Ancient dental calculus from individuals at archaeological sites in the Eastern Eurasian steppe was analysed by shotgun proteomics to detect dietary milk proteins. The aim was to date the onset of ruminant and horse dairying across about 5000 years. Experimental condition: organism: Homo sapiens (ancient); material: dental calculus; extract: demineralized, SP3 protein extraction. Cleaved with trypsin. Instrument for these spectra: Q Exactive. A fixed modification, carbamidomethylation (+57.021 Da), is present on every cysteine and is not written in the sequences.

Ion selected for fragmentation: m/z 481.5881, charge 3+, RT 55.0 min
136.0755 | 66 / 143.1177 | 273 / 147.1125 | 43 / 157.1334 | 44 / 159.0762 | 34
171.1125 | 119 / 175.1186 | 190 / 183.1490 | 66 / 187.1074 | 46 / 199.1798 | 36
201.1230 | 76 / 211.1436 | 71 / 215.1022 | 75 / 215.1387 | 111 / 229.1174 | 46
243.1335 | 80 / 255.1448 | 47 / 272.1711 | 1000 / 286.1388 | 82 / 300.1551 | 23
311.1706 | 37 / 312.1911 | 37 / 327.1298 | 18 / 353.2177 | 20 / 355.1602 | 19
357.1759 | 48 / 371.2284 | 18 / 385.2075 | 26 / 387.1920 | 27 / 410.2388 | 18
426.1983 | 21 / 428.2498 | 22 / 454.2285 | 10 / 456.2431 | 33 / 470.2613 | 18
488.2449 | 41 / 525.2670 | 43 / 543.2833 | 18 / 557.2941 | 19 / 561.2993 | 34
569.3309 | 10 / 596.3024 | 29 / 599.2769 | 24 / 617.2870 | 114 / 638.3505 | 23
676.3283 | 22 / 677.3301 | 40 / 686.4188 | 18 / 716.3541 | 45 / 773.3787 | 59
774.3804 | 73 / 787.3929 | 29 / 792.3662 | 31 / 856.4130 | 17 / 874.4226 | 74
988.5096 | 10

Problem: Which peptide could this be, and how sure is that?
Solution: AVVDAISAVETDPR
Certainty: 99%

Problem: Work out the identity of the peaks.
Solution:
143.1177 a2
159.0762 internal SA
171.1125 b2
175.1186 y1
187.1074 internal VD-CO
201.1230 internal IS
215.1022 internal VD
229.1174 internal VE
255.1448 y2-NH3
272.1711 y2
286.1388 internal VDA
300.1551 internal DAI
371.2284 internal ISAV
385.2075 b4
428.2498 a5
456.2431 b5
488.2449 y4
569.3309 b6
599.2769 y5-H2O
617.2870 y5
638.3505 b7-H2O
716.3541 y6
787.3929 y7
856.4130 y8-H2O
874.4226 y8

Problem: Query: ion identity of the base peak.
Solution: m/z 272.1711, ion y2, the last 2 residues (PR), charge 1+.

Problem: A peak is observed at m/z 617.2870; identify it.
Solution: The ion observed at m/z 617.2870 is y5. It represents the last 5 residues (ETDPR), charge 1+.